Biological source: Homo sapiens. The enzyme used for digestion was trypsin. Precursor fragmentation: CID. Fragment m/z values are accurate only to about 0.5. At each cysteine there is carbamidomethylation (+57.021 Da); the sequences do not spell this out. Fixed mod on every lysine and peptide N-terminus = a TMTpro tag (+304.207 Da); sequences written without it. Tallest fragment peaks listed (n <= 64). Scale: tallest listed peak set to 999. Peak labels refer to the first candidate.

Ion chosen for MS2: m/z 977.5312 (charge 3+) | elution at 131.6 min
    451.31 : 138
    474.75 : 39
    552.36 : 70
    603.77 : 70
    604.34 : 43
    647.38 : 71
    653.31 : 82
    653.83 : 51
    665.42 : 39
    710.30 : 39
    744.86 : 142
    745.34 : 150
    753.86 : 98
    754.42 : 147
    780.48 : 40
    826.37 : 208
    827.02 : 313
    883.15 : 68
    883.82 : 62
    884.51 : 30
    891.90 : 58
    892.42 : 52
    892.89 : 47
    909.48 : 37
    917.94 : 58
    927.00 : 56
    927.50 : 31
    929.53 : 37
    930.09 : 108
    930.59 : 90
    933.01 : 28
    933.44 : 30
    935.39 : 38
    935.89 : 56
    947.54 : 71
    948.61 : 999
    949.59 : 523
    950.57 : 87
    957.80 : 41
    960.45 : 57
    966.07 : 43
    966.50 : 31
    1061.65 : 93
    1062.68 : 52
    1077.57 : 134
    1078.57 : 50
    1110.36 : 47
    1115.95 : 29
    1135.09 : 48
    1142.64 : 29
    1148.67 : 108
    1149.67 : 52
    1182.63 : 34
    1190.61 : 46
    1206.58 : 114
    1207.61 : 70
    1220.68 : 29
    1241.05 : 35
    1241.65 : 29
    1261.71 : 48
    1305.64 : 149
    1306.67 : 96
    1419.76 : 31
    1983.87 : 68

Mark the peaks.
{"y_1 +K": 451.31, "y_2 +T": 552.36, "y_3 +L": 665.42, "y_4 +D": 780.48, "y_6 +PA": 948.61, "y_6++": 474.75, "y_7 +L": 1061.65, "y_8 +S": 1148.67, "y_9 +L": 1261.71, "y_14++": 927.50, "y_18++": 1142.64, "b_3 +QTI": 647.38, "b_7": 1077.57, "b_8 +E": 1206.58, "b_9 +V": 1305.64, "b_9++": 653.31, "b_10 +N": 1419.76, "b_10++": 710.30, "b_11++ +S": 753.86, "b_13++ +YL": 891.90, "b_14++ +S": 935.39, "y_6-H2O": 930.59, "b_6-H2O": 960.45, "b_11-H2O++": 744.86, "b_12-H2O++": 826.37, "y_6 M+1": 949.59, "y_7 M+1": 1062.68, "b_7 M+1": 1078.57, "y_8 M+1": 1149.67, "b_8 M+1": 1207.61, "b_9 M+1": 1306.67}

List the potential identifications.
QTITDDVEVNSYLSLPADLTK
Posterior probability: 0.99
Also possible: none

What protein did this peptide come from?
Rap guanine nucleotide exchange factor 6 (RAPGEF6, Q8TEU7), residues 152 to 172.

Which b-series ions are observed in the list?
b3, b7, b8, b9, b10, b11, b13 and b14.

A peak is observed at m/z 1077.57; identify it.
The signal at m/z 1077.57 corresponds to b_7, namely the first 7 residues (QTITDDV), charge 1+.